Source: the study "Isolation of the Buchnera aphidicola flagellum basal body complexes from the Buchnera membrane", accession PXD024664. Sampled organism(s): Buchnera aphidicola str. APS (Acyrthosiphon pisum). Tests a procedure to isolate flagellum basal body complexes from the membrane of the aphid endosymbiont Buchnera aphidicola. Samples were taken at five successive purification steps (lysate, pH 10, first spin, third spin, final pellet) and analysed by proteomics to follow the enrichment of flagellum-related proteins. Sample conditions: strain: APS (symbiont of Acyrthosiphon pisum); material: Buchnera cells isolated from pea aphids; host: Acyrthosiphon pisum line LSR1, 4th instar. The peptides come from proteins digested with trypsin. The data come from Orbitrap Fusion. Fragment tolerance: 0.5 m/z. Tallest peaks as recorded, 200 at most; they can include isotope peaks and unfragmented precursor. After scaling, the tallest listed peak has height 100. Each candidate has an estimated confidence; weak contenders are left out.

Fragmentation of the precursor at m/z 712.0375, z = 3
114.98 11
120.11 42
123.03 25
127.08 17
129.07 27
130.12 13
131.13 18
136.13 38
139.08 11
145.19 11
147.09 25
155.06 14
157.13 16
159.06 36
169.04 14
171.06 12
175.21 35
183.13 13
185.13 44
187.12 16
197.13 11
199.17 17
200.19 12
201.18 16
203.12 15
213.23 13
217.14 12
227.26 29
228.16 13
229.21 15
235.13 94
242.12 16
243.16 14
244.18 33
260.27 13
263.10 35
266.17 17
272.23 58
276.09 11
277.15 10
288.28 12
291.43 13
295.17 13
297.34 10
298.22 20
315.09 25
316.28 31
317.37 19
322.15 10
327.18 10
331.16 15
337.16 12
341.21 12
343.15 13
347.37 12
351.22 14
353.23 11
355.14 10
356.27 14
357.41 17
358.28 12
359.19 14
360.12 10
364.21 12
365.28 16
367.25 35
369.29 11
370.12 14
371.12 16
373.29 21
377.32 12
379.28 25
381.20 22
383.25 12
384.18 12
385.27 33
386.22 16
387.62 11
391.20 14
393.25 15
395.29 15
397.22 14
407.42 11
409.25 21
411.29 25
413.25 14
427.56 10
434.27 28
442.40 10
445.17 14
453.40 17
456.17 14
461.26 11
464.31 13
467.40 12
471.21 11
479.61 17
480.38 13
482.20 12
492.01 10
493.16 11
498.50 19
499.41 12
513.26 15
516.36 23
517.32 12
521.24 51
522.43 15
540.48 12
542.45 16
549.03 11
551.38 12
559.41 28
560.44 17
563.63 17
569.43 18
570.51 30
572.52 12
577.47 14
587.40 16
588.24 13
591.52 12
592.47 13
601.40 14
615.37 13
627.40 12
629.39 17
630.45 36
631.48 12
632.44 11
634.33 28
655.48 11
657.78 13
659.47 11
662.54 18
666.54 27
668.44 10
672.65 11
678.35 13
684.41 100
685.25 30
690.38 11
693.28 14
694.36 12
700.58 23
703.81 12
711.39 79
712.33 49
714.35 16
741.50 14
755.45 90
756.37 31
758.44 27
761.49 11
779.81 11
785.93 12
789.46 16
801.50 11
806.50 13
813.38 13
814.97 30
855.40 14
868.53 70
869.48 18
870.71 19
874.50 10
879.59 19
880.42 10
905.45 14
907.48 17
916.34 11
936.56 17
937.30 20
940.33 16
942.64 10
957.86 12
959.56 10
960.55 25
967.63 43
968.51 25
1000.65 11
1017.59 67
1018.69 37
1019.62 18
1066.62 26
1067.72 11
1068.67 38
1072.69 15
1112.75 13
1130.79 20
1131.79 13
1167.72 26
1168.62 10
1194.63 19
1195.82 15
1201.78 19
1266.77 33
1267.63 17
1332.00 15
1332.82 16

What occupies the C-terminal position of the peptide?
It is arginine (R).

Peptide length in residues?
Its length is 19 residues.

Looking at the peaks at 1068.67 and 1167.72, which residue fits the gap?
A residue mass of 99.07, that of valine (V), matches the observed gap of 99.05.

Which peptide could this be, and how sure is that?
DFNEALIHQVVIAYSASTR
Certainty: 0.99

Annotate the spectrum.
y1: 175.21
y4: 434.27
y5: 521.24
y6: 684.41
y7: 755.45
y8: 868.53
y9: 967.63
y10: 1066.62
y11: 1194.63
y12²⁺: 666.54
y15²⁺: 814.97
y16²⁺: 879.59
y17²⁺: 936.56
b2: 263.10
b3: 377.32
b6: 690.38
b9: 1068.67
b10: 1167.72
b11: 1266.77
y1-H2O: 157.13
b3-H2O: 359.19
a2: 235.13
F immonium: 120.11
Y immonium: 136.13
y5+i: 522.43
y6+i: 685.25
y7+i: 756.37
y8+i: 869.48
y9+i: 968.51
y10+i: 1067.72
b10+i: 1168.62
y11+i: 1195.82
b11+i: 1267.63

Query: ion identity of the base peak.
At m/z 684.41: y6, corresponding to the last 6 residues (YSASTR), charge 1+.

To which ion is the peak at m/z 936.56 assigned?
What appears at m/z 936.56 is y17²⁺, namely the last 17 residues (NEALIHQVVIAYSASTR), charge 2+.